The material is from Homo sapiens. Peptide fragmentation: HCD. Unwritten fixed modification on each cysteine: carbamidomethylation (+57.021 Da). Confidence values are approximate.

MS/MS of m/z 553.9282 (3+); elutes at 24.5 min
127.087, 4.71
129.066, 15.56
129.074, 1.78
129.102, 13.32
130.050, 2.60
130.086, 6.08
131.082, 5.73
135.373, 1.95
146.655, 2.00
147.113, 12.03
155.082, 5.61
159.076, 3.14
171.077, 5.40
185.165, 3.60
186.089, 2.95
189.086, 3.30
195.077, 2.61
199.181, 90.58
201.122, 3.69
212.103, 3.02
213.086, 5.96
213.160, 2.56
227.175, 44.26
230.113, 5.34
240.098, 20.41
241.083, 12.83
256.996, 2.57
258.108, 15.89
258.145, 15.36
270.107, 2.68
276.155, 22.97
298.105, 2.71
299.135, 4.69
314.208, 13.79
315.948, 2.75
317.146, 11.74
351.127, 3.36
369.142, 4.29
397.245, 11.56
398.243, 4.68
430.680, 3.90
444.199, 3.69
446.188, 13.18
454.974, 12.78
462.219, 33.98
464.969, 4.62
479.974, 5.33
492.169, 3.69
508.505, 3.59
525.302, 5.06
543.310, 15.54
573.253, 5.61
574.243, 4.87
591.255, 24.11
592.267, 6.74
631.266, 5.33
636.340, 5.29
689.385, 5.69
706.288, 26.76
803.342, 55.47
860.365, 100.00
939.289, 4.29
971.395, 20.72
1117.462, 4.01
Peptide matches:
* IISTQEQGPDEGEEK (confidence 99%)
Chemical formula: C68H110N18O30
Error: -0.5 ppm
Share of listed intensity explained: 78%
Bond coverage: 9 of 14
From protein: Amyloid beta precursor protein binding family B member 1 (APBB1, O00213)
Protein positions: 138-152
Residues whose order the peaks leave open: T4-Q5, E6-Q7, D10-E11, G12-E13
Matched peaks:
- 127.09: int. GP-CO
- 129.10: y1-H2O
- 130.09: y1-NH3
- 147.11: y1
- 155.08: int. GP
- 171.08: int. ST-H2O
- 186.09: int. QG
- 189.09: int. ST
- 199.18: a2
- 201.12: int. IS
- 212.10: int. TQ-H2O
- 213.09: int. PD
- 227.18: b2
- 230.11: int. TQ
- 240.10: int. QE-H2O
- 258.11: int. QE
- 258.15: y2-H2O
- 270.11: int. GPD
- 276.16: y2
- 299.14: int. STQ-H2O
- 314.21: b3
- 317.15: int. STQ
- 397.25: b4-H2O
- 446.19: int. STQE
- 462.22: y4
- 525.30: b5-H2O
- 543.31: b5
- 573.25: y5-H2O
- 706.29: y6
- 803.34: y7
- 860.37: y8
- 971.40: y9-NH3
- 1117.46: y10